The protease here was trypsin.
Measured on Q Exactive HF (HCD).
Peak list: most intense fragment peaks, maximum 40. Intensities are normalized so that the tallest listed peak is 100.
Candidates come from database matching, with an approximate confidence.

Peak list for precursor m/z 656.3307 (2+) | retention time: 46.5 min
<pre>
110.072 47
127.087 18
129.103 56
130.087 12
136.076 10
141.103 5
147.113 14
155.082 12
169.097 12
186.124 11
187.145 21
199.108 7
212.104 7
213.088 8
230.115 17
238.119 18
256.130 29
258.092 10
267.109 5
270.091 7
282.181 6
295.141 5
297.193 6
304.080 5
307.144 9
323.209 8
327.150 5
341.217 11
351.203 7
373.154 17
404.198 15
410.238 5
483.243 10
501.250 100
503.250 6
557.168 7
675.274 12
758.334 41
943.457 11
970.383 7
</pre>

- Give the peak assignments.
    147.113 y(1) +K
  307.144 y(2) +C[Carbamidomethyl]
  404.198 y(3) +P
  501.250 y(4) +P
  758.334 y(6) +PC[Carbamidomethyl]
  943.457 y(7) +K[Carbamidomethyl]
  155.082 b(2) +GP
  256.130 b(3) +T
  129.103 y(1)-H2O
  130.087 y(1)-NH3
  483.243 y(4)-H2O
  238.119 b(3)-H2O
  351.203 b(4)-H2O
  127.087 a(2)
  199.108 internal-PT
  258.092 internal-PC[Carbamidomethyl]

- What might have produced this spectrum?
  {"GPTIK[Carbamidomethyl]PC[Carbamidomethyl]PPC[Carbamidomethyl]K": "90%"}

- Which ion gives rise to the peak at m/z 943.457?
  m/z 943.457: y(7), the last 7 residues (KPCPPCK), charge 1+.